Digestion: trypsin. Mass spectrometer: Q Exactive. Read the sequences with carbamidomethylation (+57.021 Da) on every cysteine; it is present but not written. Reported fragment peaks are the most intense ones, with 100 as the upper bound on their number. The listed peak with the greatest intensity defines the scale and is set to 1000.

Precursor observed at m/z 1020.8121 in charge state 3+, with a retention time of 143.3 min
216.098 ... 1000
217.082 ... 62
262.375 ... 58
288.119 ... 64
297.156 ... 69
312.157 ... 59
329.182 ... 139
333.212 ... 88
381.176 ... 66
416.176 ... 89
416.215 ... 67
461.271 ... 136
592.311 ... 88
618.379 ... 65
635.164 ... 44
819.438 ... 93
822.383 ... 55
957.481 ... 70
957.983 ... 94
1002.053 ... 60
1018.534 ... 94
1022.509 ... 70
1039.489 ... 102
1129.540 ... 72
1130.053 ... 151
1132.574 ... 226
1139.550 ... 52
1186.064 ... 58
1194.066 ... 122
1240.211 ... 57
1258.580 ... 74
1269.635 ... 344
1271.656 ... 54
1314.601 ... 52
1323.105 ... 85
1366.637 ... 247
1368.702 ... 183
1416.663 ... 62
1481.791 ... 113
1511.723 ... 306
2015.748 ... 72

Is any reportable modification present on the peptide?
None to report.

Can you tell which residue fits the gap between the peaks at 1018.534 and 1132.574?
Between the peaks lies a gap of 114.040, matching asparagine (N), for which the residue mass is 114.043.

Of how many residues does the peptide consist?
Residue count: 27.

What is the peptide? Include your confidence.
* TNISEEESEQATEMLVHNAQNLMQSVK (confidence 0.99)

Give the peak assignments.
mz,ion
216.098,b2
217.082,int(SE)
312.157,b3-NH3
329.182,b3
333.212,y3
416.176,int(SEQA)
416.215,b4
461.271,y4
592.311,y5
819.438,y7
957.481,y17^2+
957.983,y17^2+ 13C
1018.534,y9
1129.540,y20^2+
1132.574,y10
1194.066,y21^2+
1258.580,y22^2+
1269.635,y11
1314.601,y23-NH3^2+
1323.105,y23^2+
1366.637,y24^2+
1368.702,y12
1481.791,y13

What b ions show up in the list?
b2, b3 and b4.

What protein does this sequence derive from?
Vinculin (VCL, A0A671YLN9), residues 1067 to 1093.